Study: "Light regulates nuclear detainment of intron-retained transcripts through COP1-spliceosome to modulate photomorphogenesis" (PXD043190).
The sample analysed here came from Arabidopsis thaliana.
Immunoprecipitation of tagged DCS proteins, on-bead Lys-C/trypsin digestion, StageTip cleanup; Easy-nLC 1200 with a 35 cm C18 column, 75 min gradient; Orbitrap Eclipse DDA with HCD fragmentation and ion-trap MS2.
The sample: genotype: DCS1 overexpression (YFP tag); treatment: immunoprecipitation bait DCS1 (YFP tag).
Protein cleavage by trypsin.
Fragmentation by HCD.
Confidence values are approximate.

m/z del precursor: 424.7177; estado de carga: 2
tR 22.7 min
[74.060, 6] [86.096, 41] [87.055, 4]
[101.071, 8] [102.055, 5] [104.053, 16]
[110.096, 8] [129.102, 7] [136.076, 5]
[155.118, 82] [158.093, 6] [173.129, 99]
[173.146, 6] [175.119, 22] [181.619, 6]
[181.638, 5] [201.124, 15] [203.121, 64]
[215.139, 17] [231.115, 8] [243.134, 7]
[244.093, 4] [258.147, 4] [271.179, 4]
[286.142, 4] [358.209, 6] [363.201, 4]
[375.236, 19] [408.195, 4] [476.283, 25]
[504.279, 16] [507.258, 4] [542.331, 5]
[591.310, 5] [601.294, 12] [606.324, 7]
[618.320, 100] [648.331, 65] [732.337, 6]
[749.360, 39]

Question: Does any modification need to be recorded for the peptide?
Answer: None.

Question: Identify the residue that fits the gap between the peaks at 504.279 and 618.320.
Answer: The observed gap, 114.041, agrees with the residue mass of asparagine (N), 114.043.

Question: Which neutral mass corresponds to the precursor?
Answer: Mass (neutral) 847.421 Da, computed as (m/z − 1.00728) × 2.

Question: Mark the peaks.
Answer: 86.096 L/I immonium | 87.055 N immonium | 102.055 E immonium | 104.053 M immonium | 158.093 y1-NH3 | 173.129 internal SL-CO | 175.119 y1 | 201.124 internal SL | 203.121 a2 | 231.115 b2 | 244.093 internal NE | 271.179 y2-NH3 | 358.209 y3-NH3 | 375.236 y3 | 504.279 y4 | 601.294 y5-NH3 | 618.320 y5 | 732.337 y6-NH3 | 749.360 y6

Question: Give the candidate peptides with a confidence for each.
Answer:
#1 VMNESLR	firm, 99%